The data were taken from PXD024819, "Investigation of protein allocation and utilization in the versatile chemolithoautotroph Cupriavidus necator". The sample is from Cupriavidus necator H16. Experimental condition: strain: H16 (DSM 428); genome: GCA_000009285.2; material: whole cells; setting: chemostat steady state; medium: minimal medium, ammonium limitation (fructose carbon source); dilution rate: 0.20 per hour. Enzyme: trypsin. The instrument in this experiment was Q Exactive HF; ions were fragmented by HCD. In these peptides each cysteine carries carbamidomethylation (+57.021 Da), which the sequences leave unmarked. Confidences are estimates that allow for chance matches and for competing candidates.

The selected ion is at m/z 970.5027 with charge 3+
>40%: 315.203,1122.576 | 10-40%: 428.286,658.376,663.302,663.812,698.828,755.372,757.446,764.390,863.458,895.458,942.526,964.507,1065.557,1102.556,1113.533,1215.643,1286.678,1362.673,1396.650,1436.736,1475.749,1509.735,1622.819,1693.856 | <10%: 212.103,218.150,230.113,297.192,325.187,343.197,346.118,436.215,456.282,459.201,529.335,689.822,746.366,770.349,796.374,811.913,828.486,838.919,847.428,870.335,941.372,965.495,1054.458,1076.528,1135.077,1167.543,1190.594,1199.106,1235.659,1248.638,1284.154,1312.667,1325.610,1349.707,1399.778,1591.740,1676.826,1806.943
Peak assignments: y2 +AK 218.15; y3 +P 315.20; y4 +I 428.29; y5 +T 529.34; y6 +E 658.38; y7 +V 757.45; y8 +A 828.49; y9 +N 942.53; y10 +C 1102.56; y11 +L 1215.64; y12 +A 1286.68; b3 +GAT 230.11; b4 +L 343.20; b5 +I 456.28; b11 1113.53; b13 +PD 1325.61; b14 +A 1396.65; b14²⁺ 698.83; b15 +I 1509.74; b15²⁺ 755.37; b16 +L 1622.82; b16²⁺ 811.91; b17 +A 1693.86; b17²⁺ 847.43; b18 +L 1806.94; b21²⁺ +CNA 1076.53; b23²⁺ +VE 1190.59; y3-H2O 297.19; b3-H2O 212.10; b4-H2O 325.19; b14-H2O²⁺ 689.82; b15-H2O²⁺ 746.37; b17-NH3 1676.83; b17-NH3²⁺ 838.92; b18-NH3²⁺ 895.46; internal-CNA 346.12; internal-ALCN 459.20
Hits:
1. GATLIADYGHNPDAILALCNAVETIPAK picked at isotope +1 (0.90)
Modifications: only the fixed ones
Bond coverage: 18 of 27
Observed mass: 2908.486 Da (M+1 peak)
Order not fixed by the main ion series: G1-T3, A6-N11, P12-D13, A27-K28